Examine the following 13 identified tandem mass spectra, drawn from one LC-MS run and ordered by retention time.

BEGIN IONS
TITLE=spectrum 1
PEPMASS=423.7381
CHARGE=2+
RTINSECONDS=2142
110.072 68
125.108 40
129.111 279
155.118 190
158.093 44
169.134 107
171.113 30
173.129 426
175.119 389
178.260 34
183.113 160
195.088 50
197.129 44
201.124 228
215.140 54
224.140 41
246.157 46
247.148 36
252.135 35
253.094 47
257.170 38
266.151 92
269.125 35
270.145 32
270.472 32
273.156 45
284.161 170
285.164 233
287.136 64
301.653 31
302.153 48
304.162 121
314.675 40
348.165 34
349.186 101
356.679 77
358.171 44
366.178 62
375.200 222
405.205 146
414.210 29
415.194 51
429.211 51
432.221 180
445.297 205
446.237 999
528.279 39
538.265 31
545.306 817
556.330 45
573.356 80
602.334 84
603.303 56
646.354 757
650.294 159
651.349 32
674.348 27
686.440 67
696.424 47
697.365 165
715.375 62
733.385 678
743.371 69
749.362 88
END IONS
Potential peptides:
1) LSTVAAER - 99%
Calculated monoisotopic mass: 845.4607 Da
Share of listed intensity explained: 61%
Taxon: Rhizobium etli
Annotated peaks: 175.119 -> y(1), 304.162 -> y(2), 375.200 -> y(3), 446.237 -> y(4), 545.306 -> y(5), 273.156 -> y(5)^2+, 646.354 -> y(6), 733.385 -> y(7), 201.124 -> b(2), 158.093 -> y(1)-17, 287.136 -> y(2)-17, 358.171 -> y(3)-17, 429.211 -> y(4)-17, 528.279 -> y(5)-17, 314.675 -> y(6)-18^2+, 715.375 -> y(7)-18, 183.113 -> b(2)-18, 284.161 -> b(3)-18, 173.129 -> a(2), 171.113 -> int VA

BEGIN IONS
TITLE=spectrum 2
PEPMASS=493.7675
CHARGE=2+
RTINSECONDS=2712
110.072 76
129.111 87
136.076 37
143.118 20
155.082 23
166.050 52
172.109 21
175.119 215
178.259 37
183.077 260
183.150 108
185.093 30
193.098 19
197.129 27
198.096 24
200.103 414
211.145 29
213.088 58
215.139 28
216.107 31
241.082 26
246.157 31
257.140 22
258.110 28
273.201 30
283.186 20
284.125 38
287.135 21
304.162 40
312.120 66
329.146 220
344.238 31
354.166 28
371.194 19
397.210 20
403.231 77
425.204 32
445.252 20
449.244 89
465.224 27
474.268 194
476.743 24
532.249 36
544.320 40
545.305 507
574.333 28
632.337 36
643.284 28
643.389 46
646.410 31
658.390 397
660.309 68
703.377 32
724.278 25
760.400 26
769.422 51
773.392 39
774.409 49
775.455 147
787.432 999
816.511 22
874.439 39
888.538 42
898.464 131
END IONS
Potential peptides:
1) AQEIAAVER - 99%
Calculated monoisotopic mass: 985.5193 Da
Share of listed intensity explained: 69%
Taxon: Rhizobium etli
Annotated peaks: 175.119 -> y(1), 304.162 -> y(2), 403.231 -> y(3), 474.268 -> y(4), 545.305 -> y(5), 658.390 -> y(6), 787.432 -> y(7), 200.103 -> b(2), 329.146 -> b(3), 287.135 -> y(2)-17, 769.422 -> y(7)-18, 898.464 -> y(8)-17, 449.244 -> y(8)-18^2+, 183.077 -> b(2)-17, 312.120 -> b(3)-17, 425.204 -> b(4)-17, 172.109 -> a(2), 258.110 -> int QE, 371.194 -> int QEI

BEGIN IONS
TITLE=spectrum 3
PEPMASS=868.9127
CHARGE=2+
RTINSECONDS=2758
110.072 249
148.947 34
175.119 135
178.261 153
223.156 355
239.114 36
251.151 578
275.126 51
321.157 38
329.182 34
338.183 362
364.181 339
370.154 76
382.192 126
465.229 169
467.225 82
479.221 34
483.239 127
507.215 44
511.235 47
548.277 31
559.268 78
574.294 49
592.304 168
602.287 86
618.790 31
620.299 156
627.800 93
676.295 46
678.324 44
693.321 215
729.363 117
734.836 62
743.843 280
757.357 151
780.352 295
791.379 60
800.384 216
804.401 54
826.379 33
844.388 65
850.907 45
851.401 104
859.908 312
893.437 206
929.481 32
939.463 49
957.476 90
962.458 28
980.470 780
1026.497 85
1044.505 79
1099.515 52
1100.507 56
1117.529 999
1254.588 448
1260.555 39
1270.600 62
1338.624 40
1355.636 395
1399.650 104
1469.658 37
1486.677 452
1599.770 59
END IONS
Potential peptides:
1) HLMTHHSLSPEEYR - 99%
Calculated monoisotopic mass: 1735.8100 Da
Share of listed intensity explained: 93%
Taxon: Rhizobium etli
Annotated peaks: 175.119 -> y(1), 338.183 -> y(2), 467.225 -> y(3), 693.321 -> y(5), 780.352 -> y(6), 893.437 -> y(7), 980.470 -> y(8), 1117.529 -> y(9), 559.268 -> y(9)^2+, 1254.588 -> y(10), 627.800 -> y(10)^2+, 1355.636 -> y(11), 678.324 -> y(11)^2+, 1486.677 -> y(12), 743.843 -> y(12)^2+, 1599.770 -> y(13), 800.384 -> y(13)^2+, 251.151 -> b(2), 382.192 -> b(3), 483.239 -> b(4), 620.299 -> b(5), 757.357 -> b(6), 844.388 -> b(7), 957.476 -> b(8), 1044.505 -> b(9), 1270.600 -> b(11), 1399.650 -> b(12), 321.157 -> y(2)-17, 676.295 -> y(5)-17, 962.458 -> y(8)-18, 1099.515 -> y(9)-18, 1100.507 -> y(9)-17, 618.790 -> y(10)-18^2+, 1469.658 -> y(12)-17, 734.836 -> y(12)-18^2+, 791.379 -> y(13)-18^2+, 364.181 -> b(3)-18, 465.229 -> b(4)-18, 602.287 -> b(5)-18, 826.379 -> b(7)-18, 939.463 -> b(8)-18, 1026.497 -> b(9)-18, 223.156 -> a(2), 592.304 -> a(5), 729.363 -> a(6), 929.481 -> a(8), 859.908 -> parent-18^2+, 239.114 -> int TH, 275.126 -> int HH, 370.154 -> int MTH, 507.215 -> int MTHH, 110.072 -> imm. H

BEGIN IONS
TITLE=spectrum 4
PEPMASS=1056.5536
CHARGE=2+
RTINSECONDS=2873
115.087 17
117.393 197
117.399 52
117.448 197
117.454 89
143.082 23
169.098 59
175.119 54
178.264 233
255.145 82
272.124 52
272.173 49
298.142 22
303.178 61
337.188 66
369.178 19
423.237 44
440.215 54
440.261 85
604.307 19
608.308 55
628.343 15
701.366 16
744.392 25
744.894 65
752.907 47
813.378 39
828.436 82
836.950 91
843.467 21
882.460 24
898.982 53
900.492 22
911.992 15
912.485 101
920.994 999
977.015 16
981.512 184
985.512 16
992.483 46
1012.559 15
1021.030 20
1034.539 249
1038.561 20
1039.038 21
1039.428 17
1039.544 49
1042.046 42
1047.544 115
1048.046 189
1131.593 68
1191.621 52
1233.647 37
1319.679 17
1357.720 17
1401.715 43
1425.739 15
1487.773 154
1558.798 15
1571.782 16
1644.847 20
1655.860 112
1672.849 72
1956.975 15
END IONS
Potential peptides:
1) AAEPAPAPAQARPQQSTPAPR - 99%
Calculated monoisotopic mass: 2111.0872 Da
Share of listed intensity explained: 65%
Taxon: Rhizobium etli
Annotated peaks: 175.119 -> y(1), 272.173 -> y(2), 440.261 -> y(4), 628.343 -> y(6), 981.512 -> y(9), 752.907 -> y(14)^2+, 836.950 -> y(16)^2+, 920.994 -> y(18)^2+, 985.512 -> y(19)^2+, 1021.030 -> y(20)^2+, 143.082 -> b(2), 272.124 -> b(3), 369.178 -> b(4), 440.215 -> b(5), 608.308 -> b(7), 1131.593 -> b(12), 1571.782 -> b(16), 1672.849 -> b(17), 255.145 -> y(2)-17, 423.237 -> y(4)-17, 1191.621 -> y(11)-17, 1319.679 -> y(12)-17, 1487.773 -> y(14)-17, 744.392 -> y(14)-17^2+, 1558.798 -> y(15)-17, 1655.860 -> y(16)-17, 828.436 -> y(16)-17^2+, 911.992 -> y(18)-18^2+, 912.485 -> y(18)-17^2+, 115.087 -> a(2), 1644.847 -> a(17), 1047.544 -> parent-18^2+, 1048.046 -> parent-17^2+, 169.098 -> int PA, 298.142 -> int AEP, 337.188 -> int PAPA

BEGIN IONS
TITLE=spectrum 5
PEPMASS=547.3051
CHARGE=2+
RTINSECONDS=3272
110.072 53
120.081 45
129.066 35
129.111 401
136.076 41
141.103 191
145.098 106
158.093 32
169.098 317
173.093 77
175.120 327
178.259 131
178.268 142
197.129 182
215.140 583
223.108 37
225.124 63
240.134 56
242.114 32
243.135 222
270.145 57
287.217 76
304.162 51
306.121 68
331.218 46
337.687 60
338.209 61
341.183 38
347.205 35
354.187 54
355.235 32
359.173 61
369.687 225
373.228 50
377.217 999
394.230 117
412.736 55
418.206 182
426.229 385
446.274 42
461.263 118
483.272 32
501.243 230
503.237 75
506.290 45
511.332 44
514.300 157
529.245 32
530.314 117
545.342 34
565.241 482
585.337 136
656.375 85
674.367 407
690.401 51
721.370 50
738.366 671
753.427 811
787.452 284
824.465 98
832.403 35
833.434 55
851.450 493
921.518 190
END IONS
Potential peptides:
1) TAPAPAAPIER - 99%
Calculated monoisotopic mass: 1092.5928 Da
Share of listed intensity explained: 32%
Taxon: Rhizobium etli
Annotated peaks: 175.120 -> y(1), 304.162 -> y(2), 514.300 -> y(4), 585.337 -> y(5), 656.375 -> y(6), 753.427 -> y(7), 377.217 -> y(7)^2+, 824.465 -> y(8), 412.736 -> y(8)^2+, 921.518 -> y(9), 461.263 -> y(9)^2+, 173.093 -> b(2), 270.145 -> b(3), 341.183 -> b(4), 158.093 -> y(1)-17, 145.098 -> a(2), 240.134 -> int APA

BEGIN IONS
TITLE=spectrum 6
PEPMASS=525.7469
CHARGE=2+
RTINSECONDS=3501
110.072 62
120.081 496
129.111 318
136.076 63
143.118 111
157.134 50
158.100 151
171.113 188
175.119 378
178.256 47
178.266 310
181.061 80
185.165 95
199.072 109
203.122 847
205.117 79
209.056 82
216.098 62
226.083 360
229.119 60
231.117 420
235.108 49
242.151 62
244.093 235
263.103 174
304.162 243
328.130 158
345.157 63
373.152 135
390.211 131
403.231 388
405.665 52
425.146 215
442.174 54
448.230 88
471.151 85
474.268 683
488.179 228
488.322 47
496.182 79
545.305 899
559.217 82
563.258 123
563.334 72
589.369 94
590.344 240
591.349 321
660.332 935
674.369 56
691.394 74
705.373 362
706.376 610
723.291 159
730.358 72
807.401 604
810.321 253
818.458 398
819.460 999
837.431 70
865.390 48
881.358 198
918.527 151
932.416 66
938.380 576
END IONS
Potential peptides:
1) ENFDAAVER - 99%
Calculated monoisotopic mass: 1049.4778 Da
Share of listed intensity explained: 39%
Taxon: Rhizobium etli
Annotated peaks: 175.119 -> y(1), 304.162 -> y(2), 403.231 -> y(3), 474.268 -> y(4), 545.305 -> y(5), 660.332 -> y(6), 807.401 -> y(7), 244.093 -> b(2), 226.083 -> b(2)-18, 373.152 -> b(3)-18, 488.179 -> b(4)-18, 559.217 -> b(5)-18, 216.098 -> a(2), 242.151 -> int AAV, 120.081 -> imm. F

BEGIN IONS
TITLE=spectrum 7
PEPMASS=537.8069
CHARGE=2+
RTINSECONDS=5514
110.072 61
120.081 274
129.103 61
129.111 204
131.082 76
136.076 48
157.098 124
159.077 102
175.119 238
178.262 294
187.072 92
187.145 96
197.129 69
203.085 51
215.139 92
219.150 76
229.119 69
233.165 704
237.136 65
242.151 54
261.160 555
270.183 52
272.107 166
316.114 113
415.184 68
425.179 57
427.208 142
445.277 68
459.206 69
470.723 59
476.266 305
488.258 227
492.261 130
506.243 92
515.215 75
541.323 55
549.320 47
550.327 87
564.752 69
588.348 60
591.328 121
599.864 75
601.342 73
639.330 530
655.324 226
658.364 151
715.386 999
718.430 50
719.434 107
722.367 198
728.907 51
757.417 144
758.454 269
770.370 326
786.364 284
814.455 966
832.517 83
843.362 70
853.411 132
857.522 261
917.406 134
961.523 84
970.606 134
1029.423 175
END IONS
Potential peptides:
1) LFVGGLGQGAR - 99%
Calculated monoisotopic mass: 1073.5982 Da
Share of listed intensity explained: 39%
Taxon: Rhizobium etli
Annotated peaks: 175.119 -> y(1), 488.258 -> y(5), 601.342 -> y(6), 658.364 -> y(7), 715.386 -> y(8), 814.455 -> y(9), 961.523 -> y(10), 261.160 -> b(2), 233.165 -> a(2), 120.081 -> imm. F
Likely also present: ASM(+15.99)MYGLMR, 2+, precursor 538.24. Ions: 159.077 -> b(2), 476.266 -> y(4), 639.330 -> y(5), 770.370 -> y(6), 917.406 -> y(7)

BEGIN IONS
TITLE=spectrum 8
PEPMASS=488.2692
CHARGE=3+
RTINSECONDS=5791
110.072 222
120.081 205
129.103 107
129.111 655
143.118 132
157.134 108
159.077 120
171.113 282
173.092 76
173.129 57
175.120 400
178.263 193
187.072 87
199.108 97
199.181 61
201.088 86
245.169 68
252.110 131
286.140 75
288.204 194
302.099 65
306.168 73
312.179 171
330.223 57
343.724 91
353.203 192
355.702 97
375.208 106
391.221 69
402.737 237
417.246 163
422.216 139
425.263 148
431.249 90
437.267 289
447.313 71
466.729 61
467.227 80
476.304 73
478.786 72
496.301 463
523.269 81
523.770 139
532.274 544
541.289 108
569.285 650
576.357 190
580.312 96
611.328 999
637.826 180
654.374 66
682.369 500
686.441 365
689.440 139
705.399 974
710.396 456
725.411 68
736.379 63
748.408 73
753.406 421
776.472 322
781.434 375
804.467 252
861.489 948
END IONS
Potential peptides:
1) HNIGFLAVDAIHR - 99%
Calculated monoisotopic mass: 1461.7841 Da
Share of listed intensity explained: 46%
Taxon: Rhizobium etli
Annotated peaks: 175.120 -> y(1), 312.179 -> y(2), 425.263 -> y(3), 496.301 -> y(4), 611.328 -> y(5), 306.168 -> y(5)^2+, 710.396 -> y(6), 355.702 -> y(6)^2+, 781.434 -> y(7), 391.221 -> y(7)^2+, 252.110 -> b(2), 422.216 -> b(4), 569.285 -> b(5), 682.369 -> b(6), 753.406 -> b(7), 541.289 -> y(10)-17^2+, 736.379 -> b(7)-17, 654.374 -> a(6), 725.411 -> a(7), 143.118 -> int IG-28, 159.077 -> int DA-28, 171.113 -> int IG, 187.072 -> int DA, 286.140 -> int AVD, 110.072 -> imm. H, 120.081 -> imm. F

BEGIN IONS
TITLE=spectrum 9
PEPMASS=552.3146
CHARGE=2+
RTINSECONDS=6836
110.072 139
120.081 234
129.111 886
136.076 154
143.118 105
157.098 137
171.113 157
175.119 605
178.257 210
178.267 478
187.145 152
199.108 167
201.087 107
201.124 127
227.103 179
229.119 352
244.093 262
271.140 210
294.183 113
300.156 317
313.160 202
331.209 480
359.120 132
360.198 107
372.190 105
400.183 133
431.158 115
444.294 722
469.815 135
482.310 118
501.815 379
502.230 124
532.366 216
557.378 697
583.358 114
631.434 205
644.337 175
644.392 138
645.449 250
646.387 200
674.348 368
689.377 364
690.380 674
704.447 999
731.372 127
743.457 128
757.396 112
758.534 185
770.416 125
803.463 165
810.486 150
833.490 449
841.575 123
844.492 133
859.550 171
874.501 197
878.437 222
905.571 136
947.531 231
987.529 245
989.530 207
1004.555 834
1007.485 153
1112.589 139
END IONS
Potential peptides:
1) VGNEFILGVR - 99%
Calculated monoisotopic mass: 1102.6135 Da
Share of listed intensity explained: 37%
Taxon: Rhizobium etli
Annotated peaks: 175.119 -> y(1), 331.209 -> y(3), 444.294 -> y(4), 557.378 -> y(5), 704.447 -> y(6), 833.490 -> y(7), 947.531 -> y(8), 1004.555 -> y(9), 157.098 -> b(2), 271.140 -> b(3), 400.183 -> b(4), 987.529 -> y(9)-17, 372.190 -> a(4), 120.081 -> imm. F

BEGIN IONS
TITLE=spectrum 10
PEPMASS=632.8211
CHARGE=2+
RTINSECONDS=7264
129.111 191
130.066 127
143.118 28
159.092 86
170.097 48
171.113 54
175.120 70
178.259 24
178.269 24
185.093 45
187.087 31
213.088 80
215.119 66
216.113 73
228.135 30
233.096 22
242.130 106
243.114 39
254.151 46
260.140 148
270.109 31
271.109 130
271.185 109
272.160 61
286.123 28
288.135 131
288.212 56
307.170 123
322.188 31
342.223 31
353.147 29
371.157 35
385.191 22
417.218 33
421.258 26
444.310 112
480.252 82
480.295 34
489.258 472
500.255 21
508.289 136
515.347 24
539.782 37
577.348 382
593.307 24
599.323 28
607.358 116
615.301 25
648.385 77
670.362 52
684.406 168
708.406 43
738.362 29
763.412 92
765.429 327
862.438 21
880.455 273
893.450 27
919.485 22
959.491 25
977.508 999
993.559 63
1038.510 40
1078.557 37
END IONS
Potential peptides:
1) WTPDGTVSVFR - 99%
Calculated monoisotopic mass: 1263.6248 Da
Share of listed intensity explained: 55%
Taxon: Rhizobium etli
Annotated peaks: 175.120 -> y(1), 322.188 -> y(2), 421.258 -> y(3), 508.289 -> y(4), 607.358 -> y(5), 708.406 -> y(6), 765.429 -> y(7), 880.455 -> y(8), 977.508 -> y(9), 489.258 -> y(9)^2+, 1078.557 -> y(10), 539.782 -> y(10)^2+, 288.135 -> b(2), 385.191 -> b(3), 862.438 -> y(8)-18, 959.491 -> y(9)-18, 480.252 -> y(9)-18^2+, 260.140 -> a(2), 185.093 -> int PD-28, 213.088 -> int PD, 270.109 -> int PDG, 371.157 -> int TPDG, 159.092 -> imm. W

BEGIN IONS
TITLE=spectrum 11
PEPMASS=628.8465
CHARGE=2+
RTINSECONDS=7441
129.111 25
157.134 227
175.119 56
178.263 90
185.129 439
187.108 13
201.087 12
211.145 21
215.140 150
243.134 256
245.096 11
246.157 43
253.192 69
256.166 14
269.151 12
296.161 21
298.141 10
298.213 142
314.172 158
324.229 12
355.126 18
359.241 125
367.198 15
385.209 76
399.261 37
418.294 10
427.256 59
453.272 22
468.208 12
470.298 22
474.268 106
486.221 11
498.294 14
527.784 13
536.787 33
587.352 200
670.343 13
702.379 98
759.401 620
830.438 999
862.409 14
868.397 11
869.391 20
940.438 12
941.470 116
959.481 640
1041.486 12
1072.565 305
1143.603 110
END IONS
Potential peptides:
1) LALEAGDIDIAR - 99%
Calculated monoisotopic mass: 1255.6772 Da
Share of listed intensity explained: 92%
Taxon: Rhizobium etli
Annotated peaks: 175.119 -> y(1), 246.157 -> y(2), 359.241 -> y(3), 474.268 -> y(4), 587.352 -> y(5), 702.379 -> y(6), 759.401 -> y(7), 830.438 -> y(8), 959.481 -> y(9), 1072.565 -> y(10), 536.787 -> y(10)^2+, 1143.603 -> y(11), 185.129 -> b(2), 298.213 -> b(3), 427.256 -> b(4), 498.294 -> b(5), 670.343 -> b(7), 941.470 -> y(9)-18, 527.784 -> y(10)-18^2+, 157.134 -> a(2), 399.261 -> a(4), 470.298 -> a(5), 201.087 -> int EA, 215.140 -> int LE-28, 243.134 -> int LE, 296.161 -> int ALE-18, 314.172 -> int ALE, 385.209 -> int ALEA

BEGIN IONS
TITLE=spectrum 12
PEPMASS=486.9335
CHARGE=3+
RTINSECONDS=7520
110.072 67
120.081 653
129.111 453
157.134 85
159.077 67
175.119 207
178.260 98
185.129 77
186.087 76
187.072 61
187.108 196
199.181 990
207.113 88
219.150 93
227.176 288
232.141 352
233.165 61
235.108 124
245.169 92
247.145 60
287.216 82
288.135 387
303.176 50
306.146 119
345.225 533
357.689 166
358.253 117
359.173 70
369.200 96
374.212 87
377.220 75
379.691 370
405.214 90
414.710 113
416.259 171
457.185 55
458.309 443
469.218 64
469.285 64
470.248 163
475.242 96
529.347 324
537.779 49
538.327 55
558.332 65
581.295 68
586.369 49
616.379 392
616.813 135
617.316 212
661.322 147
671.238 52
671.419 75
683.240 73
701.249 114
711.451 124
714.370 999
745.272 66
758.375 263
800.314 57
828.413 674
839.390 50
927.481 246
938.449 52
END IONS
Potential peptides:
1) LIASFVNPFTHGR - 99%
Calculated monoisotopic mass: 1457.7779 Da
Share of listed intensity explained: 56%
Taxon: Rhizobium etli
Annotated peaks: 175.119 -> y(1), 232.141 -> y(2), 369.200 -> y(3), 470.248 -> y(4), 617.316 -> y(5), 714.370 -> y(6), 357.689 -> y(6)^2+, 828.413 -> y(7), 414.710 -> y(7)^2+, 927.481 -> y(8), 537.779 -> y(9)^2+, 581.295 -> y(10)^2+, 616.813 -> y(11)^2+, 227.176 -> b(2), 199.181 -> a(2), 157.134 -> int IA-28, 159.077 -> int AS, 185.129 -> int IA, 207.113 -> int SF-28, 219.150 -> int FV-28, 235.108 -> int SF, 247.145 -> int FV, 288.135 -> int ASF-18, 306.146 -> int ASF, 359.173 -> int NPF, 405.214 -> int ASFV, 110.072 -> imm. H, 120.081 -> imm. F

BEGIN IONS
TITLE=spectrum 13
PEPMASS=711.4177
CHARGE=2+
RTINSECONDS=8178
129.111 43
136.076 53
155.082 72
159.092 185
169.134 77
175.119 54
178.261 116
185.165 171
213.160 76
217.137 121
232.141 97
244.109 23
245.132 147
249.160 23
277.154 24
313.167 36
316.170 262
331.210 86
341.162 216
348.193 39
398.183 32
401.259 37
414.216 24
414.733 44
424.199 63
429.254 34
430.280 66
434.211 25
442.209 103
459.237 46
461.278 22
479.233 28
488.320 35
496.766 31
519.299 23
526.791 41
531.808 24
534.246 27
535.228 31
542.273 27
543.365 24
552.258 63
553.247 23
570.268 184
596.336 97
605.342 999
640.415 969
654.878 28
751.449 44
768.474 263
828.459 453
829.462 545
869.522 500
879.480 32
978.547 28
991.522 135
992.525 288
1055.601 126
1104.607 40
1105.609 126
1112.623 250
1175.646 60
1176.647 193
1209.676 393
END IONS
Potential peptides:
1) LVPGWTQPIVVGR - 99%
Calculated monoisotopic mass: 1420.8191 Da
Share of listed intensity explained: 59%
Annotated peaks: 175.119 -> y(1), 232.141 -> y(2), 331.210 -> y(3), 430.280 -> y(4), 543.365 -> y(5), 640.415 -> y(6), 768.474 -> y(7), 869.522 -> y(8), 1055.601 -> y(9), 1112.623 -> y(10), 1209.676 -> y(11), 605.342 -> y(11)^2+, 654.878 -> y(12)^2+, 213.160 -> b(2), 879.480 -> b(8), 751.449 -> y(7)-17, 519.299 -> y(9)-18^2+, 596.336 -> y(11)-18^2+, 185.165 -> a(2), 155.082 -> int PG, 244.109 -> int GW, 341.162 -> int PGW, 442.209 -> int PGWT, 570.268 -> int PGWTQ, 159.092 -> imm. W
Likely also present: LMALYPQDVITR, 2+, precursor 710.39. Ions: 245.132 -> b(2), 316.170 -> b(3), 429.254 -> b(4), 488.320 -> y(4), 828.459 -> y(7), 991.522 -> y(8), 1104.607 -> y(9), 1175.646 -> y(10)

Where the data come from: Material from Rhizobium etli CFN 42 was analysed. The sample: strain: CFN42; material: free-living cells; setting: free-living culture; time: 6 h growth; medium: minimal medium with ammonium chloride and succinate. enzyme=trypsin. Acquired on LTQ with HCD.